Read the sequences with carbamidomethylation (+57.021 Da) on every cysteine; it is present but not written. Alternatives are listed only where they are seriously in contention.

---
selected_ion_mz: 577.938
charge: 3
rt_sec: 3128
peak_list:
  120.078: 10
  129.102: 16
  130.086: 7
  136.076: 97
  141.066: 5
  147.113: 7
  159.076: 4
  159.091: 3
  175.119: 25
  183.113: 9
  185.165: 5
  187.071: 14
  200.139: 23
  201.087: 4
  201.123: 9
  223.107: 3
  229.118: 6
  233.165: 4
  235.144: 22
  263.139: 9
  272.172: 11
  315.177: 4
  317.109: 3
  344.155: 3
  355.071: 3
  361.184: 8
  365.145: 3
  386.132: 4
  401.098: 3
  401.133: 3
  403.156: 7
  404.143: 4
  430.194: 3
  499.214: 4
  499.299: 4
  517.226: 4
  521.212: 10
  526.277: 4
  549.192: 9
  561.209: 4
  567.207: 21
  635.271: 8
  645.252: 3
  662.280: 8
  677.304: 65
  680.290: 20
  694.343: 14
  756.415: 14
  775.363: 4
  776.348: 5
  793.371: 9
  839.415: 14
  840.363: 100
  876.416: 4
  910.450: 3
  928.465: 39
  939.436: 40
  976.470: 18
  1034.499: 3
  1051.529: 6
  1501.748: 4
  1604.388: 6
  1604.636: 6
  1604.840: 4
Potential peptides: {"YSNSDIIVYVGCGER": "99%"}
Chemical formula: C74H114N20O26S | Calculated monoisotopic mass: 1730.7934 Da | Explained intensity: 64% | Bond coverage: 9 of 14 | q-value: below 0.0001 | Observed mass: 1730.792 Da | Order not fixed by the main ion series: Y1-N3, S4-D5, V10-G11, G13-E14
Annotated peaks:
136.076 imm. Y
159.076 internal GE-CO
175.119 y1
187.071 internal GE
201.123 internal DI-CO
223.107 a2
229.118 internal DI
235.144 internal VY-CO
263.139 internal VY
317.109 internal NSD
344.155 y3-NH3
361.184 y3
365.145 b3
404.143 internal SNSD
430.194 internal NSDI
521.212 y4
549.192 b5-H2O
561.209 y5-NH3
567.207 b5
662.280 b6-H2O
677.304 y6
680.290 b6
775.363 b7-H2O
776.348 b7-NH3
793.371 b7
840.363 y7
939.436 y8
1034.499 y9-H2O

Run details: The biological material was derived from Schistosoma mansoni. Sample conditions: material: esophageal fragment; time: adult, 45 days after mouse infection. The digestion used trypsin.